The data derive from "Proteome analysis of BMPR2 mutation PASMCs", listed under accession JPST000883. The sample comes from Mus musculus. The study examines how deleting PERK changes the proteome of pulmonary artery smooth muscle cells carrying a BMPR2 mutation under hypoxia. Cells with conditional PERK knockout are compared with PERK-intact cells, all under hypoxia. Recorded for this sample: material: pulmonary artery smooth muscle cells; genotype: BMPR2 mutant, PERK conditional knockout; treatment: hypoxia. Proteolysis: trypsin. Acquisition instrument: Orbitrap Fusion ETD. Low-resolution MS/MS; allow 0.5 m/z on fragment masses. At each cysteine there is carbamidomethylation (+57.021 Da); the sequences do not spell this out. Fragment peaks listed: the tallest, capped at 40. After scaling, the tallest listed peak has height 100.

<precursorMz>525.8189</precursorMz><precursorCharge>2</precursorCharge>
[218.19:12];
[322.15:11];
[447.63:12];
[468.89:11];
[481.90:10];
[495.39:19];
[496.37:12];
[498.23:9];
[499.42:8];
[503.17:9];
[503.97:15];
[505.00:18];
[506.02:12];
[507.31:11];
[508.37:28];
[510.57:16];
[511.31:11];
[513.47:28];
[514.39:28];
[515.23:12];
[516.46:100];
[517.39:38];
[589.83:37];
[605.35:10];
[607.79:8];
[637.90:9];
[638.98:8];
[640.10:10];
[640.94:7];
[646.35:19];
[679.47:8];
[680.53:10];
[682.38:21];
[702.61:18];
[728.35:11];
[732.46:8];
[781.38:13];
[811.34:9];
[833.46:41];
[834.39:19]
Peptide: GVIVHVIDAK - very high
Elemental formula: C48H83N13O13 | Calculated mass: 1049.6233 Da | Precursor mass error: -0.1 ppm | Explained intensity: 31% | Backbone bonds with an ion: 4 of 9 | Taxon: Mus musculus
Fragment ions:
mz,ion
516.46,precursor-18^2+
833.46,b8
682.38,y6
834.39,b8 13C
781.38,y7
218.19,y2
605.35,b6